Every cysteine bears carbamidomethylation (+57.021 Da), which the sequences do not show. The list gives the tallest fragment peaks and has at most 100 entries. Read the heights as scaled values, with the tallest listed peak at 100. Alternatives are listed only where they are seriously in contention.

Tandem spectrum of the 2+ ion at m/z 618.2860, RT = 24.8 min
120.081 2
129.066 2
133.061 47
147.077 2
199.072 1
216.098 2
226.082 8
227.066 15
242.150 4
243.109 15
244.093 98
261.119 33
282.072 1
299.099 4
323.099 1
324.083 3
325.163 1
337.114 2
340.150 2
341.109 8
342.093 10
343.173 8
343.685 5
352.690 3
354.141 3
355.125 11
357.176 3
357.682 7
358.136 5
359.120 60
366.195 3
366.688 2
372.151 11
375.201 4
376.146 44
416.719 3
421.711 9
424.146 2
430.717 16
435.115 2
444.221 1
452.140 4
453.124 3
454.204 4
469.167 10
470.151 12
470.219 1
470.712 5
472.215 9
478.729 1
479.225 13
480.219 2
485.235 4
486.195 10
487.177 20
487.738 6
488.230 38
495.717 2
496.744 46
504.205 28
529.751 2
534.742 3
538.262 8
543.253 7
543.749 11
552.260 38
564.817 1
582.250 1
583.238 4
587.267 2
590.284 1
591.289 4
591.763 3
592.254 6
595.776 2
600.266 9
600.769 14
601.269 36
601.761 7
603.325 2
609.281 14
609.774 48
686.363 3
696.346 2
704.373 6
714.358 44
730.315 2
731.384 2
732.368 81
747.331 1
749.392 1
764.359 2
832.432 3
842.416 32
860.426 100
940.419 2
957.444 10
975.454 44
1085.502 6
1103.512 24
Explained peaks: 133.061 = y1 | 261.119 = y2 | 376.146 = y3 | 504.205 = y4 | 764.359 = y6 | 343.173 = b3 | 472.215 = b4 | 732.368 = b6 | 366.688 = b6²⁺ | 860.426 = b7 | 430.717 = b7²⁺ | 975.454 = b8 | 488.230 = b8²⁺ | 1103.512 = b9 | 552.260 = b9²⁺ | 243.109 = y2-H2O | 244.093 = y2-NH3 | 358.136 = y3-H2O | 359.120 = y3-NH3 | 486.195 = y4-H2O | 487.177 = y4-NH3 | 600.266 = y5-NH3 | 747.331 = y6-NH3 | 325.163 = b3-H2O | 454.204 = b4-H2O | 601.269 = b5-H2O | 714.358 = b6-H2O | 357.682 = b6-H2O²⁺ | 842.416 = b7-H2O | 421.711 = b7-H2O²⁺ | 957.444 = b8-H2O | 479.225 = b8-H2O²⁺ | 1085.502 = b9-H2O | 543.253 = b9-H2O²⁺ | 543.749 = b9-NH3²⁺ | 444.221 = a4 | 704.373 = a6 | 832.432 = a7 | 609.281 = p-H2O²⁺ | 609.774 = p-NH3²⁺ | 242.150 = int. LQ | 357.176 = int. LQD | 372.151 = int. QDQ | 485.235 = int. LQDQ | 120.081 = imm. F
Candidate: EGREFLQDQN
Conf.: very high
Chemical formula: C51H78N16O20 | Mass error: -0.3 ppm | Share of listed intensity explained: 79% | Bond coverage: 6 of 9 | Precursor neutral mass: 1234.557 Da

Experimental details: Conditions of this sample: run type: standard. Fragmentation | HCD. Origin: chemical peptide synthesis.